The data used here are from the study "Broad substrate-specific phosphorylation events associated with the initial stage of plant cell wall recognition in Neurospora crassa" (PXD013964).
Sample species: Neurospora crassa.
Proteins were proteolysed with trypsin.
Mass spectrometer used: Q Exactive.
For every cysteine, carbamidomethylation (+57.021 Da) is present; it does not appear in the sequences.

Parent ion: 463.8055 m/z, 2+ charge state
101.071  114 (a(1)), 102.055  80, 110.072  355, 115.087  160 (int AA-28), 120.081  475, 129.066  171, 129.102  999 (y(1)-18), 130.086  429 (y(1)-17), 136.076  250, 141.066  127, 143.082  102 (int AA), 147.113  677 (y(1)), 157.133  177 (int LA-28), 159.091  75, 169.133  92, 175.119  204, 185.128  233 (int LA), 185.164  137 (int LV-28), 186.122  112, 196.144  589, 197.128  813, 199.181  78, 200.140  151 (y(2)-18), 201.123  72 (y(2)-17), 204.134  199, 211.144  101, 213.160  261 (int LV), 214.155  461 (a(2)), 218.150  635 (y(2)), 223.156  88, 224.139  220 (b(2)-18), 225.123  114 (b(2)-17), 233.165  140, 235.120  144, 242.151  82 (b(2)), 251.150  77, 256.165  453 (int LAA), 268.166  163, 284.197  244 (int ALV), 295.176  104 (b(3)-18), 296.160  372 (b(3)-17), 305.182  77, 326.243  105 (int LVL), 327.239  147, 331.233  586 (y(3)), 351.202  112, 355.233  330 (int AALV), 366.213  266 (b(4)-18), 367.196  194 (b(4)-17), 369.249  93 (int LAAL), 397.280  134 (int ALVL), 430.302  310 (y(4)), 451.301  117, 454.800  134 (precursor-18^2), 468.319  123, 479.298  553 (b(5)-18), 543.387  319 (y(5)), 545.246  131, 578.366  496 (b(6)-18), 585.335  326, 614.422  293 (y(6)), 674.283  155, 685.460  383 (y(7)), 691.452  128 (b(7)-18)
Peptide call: QLAALVLAK, probability 99%
PTMs: none; Theoretical neutral mass: 925.5961 Da; Intensity explained: 66%; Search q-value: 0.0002; Protein: 26S proteasome regulatory subunit RPN2 (rpn-2, Q7S0G3); Residues: 60-68; Protein's organism: Neurospora crassa; Observed mass: 925.596 Da; Order taken from the database: Q1-L2